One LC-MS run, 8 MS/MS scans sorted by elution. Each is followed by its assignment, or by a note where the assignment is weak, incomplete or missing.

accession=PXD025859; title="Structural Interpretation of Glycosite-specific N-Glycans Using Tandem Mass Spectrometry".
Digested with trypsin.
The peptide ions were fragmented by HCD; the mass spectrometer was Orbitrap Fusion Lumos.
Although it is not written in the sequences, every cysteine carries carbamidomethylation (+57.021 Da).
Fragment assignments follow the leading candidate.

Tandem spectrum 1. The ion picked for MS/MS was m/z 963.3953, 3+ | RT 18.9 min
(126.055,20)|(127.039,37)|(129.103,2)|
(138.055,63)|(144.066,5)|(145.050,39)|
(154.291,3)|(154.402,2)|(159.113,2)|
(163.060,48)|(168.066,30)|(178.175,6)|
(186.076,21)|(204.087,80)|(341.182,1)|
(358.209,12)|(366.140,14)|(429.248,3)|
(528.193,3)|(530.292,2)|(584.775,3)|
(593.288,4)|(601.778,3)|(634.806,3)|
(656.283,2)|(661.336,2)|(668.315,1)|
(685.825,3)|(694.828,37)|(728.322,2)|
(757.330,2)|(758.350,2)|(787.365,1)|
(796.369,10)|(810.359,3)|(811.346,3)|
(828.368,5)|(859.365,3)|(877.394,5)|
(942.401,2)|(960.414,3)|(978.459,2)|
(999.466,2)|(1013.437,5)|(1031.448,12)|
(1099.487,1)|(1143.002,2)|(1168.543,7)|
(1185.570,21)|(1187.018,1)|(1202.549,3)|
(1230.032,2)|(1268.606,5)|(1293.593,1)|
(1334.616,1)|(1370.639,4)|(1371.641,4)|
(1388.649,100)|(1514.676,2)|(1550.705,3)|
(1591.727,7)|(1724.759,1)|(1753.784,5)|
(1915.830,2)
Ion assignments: 358.209: y_3; 429.248: y_4; 530.292: y_5; 661.336: y_6; 999.466: y_9; 656.283: b_6; 757.330: b_7; 828.368: b_8; 129.103: y_1-H2O; 341.182: y_3-NH3; 758.350: y_7-NH3; 810.359: b_8-H2O; 811.346: b_8-NH3; 159.113: a_2; 138.055: HexNAc fragment; 144.066: HexNAc fragment; 168.066: HexNAc-2H2O; 186.076: HexNAc-H2O; 204.087: HexNAc; 366.140: HexHexNAc; 528.193: Hex2HexNAc; 593.288: Y0++; 694.828: Y1++; 796.369: Y2++; 877.394: Y3++; 1185.570: Y0; 1388.649: Y1; 1591.727: Y2; 1753.784: Y3; 1915.830: Y4
Leading candidate: SVSHNMTAPNK carrying about 1703 Da of N-glycan of unsettled composition - 90%

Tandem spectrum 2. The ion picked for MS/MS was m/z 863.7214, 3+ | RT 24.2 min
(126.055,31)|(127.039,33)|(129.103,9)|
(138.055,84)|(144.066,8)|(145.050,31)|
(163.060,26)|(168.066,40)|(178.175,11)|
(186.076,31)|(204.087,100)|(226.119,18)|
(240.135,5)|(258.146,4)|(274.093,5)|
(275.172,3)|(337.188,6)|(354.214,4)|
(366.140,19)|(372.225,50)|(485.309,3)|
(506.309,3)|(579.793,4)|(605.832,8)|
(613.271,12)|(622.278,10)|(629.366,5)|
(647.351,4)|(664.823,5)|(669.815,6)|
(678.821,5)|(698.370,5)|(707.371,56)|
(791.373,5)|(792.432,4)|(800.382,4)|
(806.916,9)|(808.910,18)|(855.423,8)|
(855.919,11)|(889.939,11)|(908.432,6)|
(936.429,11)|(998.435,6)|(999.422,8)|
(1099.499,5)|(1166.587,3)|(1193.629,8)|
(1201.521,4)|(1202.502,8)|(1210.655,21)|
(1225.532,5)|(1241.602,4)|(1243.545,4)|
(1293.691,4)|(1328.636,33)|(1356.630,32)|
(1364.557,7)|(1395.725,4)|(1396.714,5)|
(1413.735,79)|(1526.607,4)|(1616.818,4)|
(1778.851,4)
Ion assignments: none
Leading candidate: not identified

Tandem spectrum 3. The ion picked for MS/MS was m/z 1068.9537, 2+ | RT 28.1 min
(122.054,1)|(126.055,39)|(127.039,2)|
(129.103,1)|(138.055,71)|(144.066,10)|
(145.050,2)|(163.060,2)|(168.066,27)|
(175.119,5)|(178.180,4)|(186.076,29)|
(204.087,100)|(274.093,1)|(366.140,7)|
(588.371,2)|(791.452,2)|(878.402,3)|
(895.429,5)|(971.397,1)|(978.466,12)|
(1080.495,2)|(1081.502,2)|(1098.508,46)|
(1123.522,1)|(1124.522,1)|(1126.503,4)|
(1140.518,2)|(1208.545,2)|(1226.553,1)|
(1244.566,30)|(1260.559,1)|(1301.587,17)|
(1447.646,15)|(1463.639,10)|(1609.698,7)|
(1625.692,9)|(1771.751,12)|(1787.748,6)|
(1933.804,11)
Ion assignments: none
Leading candidate: unknown

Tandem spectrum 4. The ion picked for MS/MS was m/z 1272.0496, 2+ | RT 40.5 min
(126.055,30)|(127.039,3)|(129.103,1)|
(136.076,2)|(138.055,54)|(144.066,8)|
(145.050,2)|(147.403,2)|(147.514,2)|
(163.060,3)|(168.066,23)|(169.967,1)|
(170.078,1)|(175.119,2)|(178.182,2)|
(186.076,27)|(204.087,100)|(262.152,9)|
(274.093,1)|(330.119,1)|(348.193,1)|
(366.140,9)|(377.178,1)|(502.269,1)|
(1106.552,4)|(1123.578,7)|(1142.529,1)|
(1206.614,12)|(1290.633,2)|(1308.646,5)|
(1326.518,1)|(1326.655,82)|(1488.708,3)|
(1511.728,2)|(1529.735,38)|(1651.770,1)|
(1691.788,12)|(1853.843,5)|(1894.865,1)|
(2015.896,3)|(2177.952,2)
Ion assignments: 175.119: y_1; 262.152: y_2; 377.178: y_3; 348.193: b_3; 502.269: b_5-H2O; 138.055: HexNAc fragment; 144.066: HexNAc fragment; 168.066: HexNAc-2H2O; 186.076: HexNAc-H2O; 204.087: HexNAc; 366.140: HexHexNAc; 1123.578: Y0; 1326.655: Y1; 1529.735: Y2; 1691.788: Y3; 1853.843: Y4; 2015.896: Y5; 136.076: imm(Y)
Leading candidate: LAYATIN[+1419.5022]DSR - 90%

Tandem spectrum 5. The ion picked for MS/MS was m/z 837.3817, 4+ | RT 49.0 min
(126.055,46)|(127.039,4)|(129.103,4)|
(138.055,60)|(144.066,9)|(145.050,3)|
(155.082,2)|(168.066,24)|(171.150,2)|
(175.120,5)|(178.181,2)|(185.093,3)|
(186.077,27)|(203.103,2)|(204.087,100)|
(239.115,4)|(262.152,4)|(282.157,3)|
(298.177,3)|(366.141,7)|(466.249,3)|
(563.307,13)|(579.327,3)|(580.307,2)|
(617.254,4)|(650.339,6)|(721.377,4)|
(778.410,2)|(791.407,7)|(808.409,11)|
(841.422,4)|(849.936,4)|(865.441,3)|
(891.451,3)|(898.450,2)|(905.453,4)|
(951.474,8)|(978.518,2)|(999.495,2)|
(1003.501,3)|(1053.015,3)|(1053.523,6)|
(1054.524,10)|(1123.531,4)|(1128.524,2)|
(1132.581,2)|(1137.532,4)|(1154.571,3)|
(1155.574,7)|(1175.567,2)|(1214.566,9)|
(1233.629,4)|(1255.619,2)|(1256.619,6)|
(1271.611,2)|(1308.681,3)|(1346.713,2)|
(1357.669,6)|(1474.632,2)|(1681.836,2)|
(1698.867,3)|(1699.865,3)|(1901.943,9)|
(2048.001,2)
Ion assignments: 175.120: y_1; 579.327: y_4; 791.407: y_6; 905.453: y_7; 1132.581: y_9; 1346.713: y_11; 239.115: b_2; 1233.629: b_11; 138.055: HexNAc fragment; 144.066: HexNAc fragment; 168.066: HexNAc-2H2O; 186.077: HexNAc-H2O; 204.087: HexNAc; 366.141: HexHexNAc; 849.936: Y0++; 951.474: Y1++; 1053.015: Y2++; 1698.867: Y0; 1901.943: Y1; 2048.001: Y1+Fuc; 1053.523: Y2++ isotope; 1699.865: Y0 isotope
Leading candidate: THNLTNLNPDLQYR, glycosylated (about 1648 Da of glycan, composition uncertain) - 90%

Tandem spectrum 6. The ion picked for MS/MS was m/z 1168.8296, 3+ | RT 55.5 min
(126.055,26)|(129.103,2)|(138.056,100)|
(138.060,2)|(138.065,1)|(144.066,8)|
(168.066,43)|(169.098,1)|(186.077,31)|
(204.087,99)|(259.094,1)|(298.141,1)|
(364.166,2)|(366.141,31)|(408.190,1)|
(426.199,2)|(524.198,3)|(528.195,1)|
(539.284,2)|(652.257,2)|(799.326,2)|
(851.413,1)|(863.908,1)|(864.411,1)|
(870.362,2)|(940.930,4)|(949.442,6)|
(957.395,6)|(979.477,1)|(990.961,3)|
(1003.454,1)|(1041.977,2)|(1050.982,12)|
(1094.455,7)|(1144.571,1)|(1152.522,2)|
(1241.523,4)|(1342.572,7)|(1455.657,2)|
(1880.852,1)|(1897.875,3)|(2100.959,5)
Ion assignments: 364.166: y_3; 524.198: y_4; 652.257: y_5; 799.326: y_6; 870.362: y_7; 957.395: y_8; 1094.455: y_9; 1241.523: y_10; 1342.572: y_11; 1455.657: y_12; 863.908: y_15++; 129.103: y_1-H2O; 426.199: b_5-NH3; 539.284: b_6-NH3; 138.056: HexNAc fragment; 144.066: HexNAc fragment; 168.066: HexNAc-2H2O; 186.077: HexNAc-H2O; 204.087: HexNAc; 366.141: HexHexNAc; 528.195: Hex2HexNAc; 949.442: Y0++; 1050.982: Y1++; 1152.522: Y2++; 1897.875: Y0; 2100.959: Y1; 864.411: y_15++ isotope
Leading candidate: GNGTLITFHSAFQCCGK carrying about 1607 Da of N-glycan of unsettled composition - 90%

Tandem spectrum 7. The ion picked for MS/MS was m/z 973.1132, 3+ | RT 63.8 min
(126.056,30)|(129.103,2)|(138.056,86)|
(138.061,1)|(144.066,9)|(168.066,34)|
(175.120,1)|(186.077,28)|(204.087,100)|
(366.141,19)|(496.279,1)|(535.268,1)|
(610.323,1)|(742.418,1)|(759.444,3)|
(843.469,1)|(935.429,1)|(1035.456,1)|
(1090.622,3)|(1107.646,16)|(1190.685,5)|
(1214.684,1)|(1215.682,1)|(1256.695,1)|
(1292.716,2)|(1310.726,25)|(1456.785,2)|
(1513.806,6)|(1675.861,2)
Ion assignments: 496.279: y_4; 610.323: y_5; 759.444: b_7; 129.103: y_1-H2O; 742.418: b_7-NH3; 843.469: b_8-NH3; 138.056: HexNAc fragment; 144.066: HexNAc fragment; 168.066: HexNAc-2H2O; 186.077: HexNAc-H2O; 204.087: HexNAc; 366.141: HexHexNAc; 1107.646: Y0; 1310.726: Y1; 1456.785: Y1+Fuc; 1513.806: Y2; 1675.861: Y3
Leading candidate: VLTLAN[+1809.6661]FTTK - 90%

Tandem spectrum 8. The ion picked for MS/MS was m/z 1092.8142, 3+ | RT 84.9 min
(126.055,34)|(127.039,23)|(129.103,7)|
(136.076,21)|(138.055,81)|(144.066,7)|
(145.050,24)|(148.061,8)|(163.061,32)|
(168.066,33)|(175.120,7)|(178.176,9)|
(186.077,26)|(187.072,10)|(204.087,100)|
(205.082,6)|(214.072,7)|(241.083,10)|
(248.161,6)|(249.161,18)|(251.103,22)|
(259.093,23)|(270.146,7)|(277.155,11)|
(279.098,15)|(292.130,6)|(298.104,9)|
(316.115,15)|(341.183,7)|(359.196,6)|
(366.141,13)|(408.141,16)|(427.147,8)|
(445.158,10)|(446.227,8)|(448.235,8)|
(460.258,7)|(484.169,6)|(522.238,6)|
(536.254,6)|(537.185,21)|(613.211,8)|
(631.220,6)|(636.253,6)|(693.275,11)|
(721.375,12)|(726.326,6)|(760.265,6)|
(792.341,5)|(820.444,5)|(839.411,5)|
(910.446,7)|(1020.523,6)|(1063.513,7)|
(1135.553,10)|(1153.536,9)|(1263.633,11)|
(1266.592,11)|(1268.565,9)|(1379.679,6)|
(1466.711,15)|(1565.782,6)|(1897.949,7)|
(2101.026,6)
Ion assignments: 248.161: y_2; 1063.513: y_10; 1263.633: y_12; 277.155: b_2; 536.254: b_5; 129.103: y_1-H2O; 249.161: a_2; 138.055: HexNAc fragment; 144.066: HexNAc fragment; 168.066: HexNAc-2H2O; 186.077: HexNAc-H2O; 204.087: HexNAc; 366.141: HexHexNAc; 1897.949: Y0; 2101.026: Y1; 292.130: int. YAG; 298.104: int. DEA-H2O; 316.115: int. DEA; 136.076: imm(Y)
Leading candidate: IYAGMVSLMDEAVGN[+1378.4757]VTK - 90%